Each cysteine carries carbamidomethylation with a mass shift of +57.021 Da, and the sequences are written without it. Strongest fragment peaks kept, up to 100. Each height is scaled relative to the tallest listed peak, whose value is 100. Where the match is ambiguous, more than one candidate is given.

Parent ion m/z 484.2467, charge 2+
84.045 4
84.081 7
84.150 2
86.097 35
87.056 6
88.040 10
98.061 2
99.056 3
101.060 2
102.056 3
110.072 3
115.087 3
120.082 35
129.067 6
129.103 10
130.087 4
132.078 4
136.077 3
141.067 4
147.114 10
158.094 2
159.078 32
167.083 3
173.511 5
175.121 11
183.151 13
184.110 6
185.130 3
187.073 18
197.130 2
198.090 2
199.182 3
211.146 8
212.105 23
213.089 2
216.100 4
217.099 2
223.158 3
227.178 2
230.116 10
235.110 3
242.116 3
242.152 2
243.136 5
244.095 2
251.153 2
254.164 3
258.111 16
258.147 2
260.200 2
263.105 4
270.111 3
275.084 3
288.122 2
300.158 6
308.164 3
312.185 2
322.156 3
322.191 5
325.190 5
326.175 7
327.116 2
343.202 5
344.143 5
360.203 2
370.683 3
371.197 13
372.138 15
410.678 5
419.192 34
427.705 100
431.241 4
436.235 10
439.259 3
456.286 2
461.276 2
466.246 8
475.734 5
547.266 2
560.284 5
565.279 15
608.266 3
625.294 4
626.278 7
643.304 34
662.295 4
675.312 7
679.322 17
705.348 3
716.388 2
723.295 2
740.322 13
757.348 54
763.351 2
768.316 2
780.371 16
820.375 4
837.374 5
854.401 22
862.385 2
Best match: LPNCPRPN
Probability: 95%
Modifications: only the fixed ones; Calculated mass: 966.4705 Da; Precursor error: +8.6 ppm; Intensity explained: 50%; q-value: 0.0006; Protein: Large ribosomal subunit protein uL1A (RPL1A, P0CX43); Residues: 55-62; Precursor neutral mass: 966.479 Da; Order taken from the database: C4-R6, P7-N8
Peaks accounted for: 230.116 [y(2)+], 643.304 [y(5)+], 322.156 [y(5)++], 757.348 [y(6)+], 854.401 [y(7)+], 427.705 [y(7)++], 211.146 [b(2)+], 325.190 [b(3)+], 212.105 [y(2)-H2O+], 213.089 [y(2)-NH3+], 466.246 [y(4)-NH3+], 626.278 [y(5)-NH3+], 740.322 [y(6)-NH3+], 837.374 [y(7)-NH3+], 419.192 [y(7)-NH3++], 308.164 [b(3)-NH3+], 183.151 [a(2)+], 475.734 [precursor-NH3++], 254.164 [internal PR], 275.084 [internal NC], 372.138 [internal PNC], 625.294 [internal PNCPR], 86.097 [imm(L/I)], 87.056 [imm(N)]

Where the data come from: The specimen is from Saccharomyces cerevisiae. Experimental condition: method: nano C18 LC, Orbitrap Fusion DDA, label-free. The peptides result from digestion with trypsin. Fragmentation was carried out by HCD.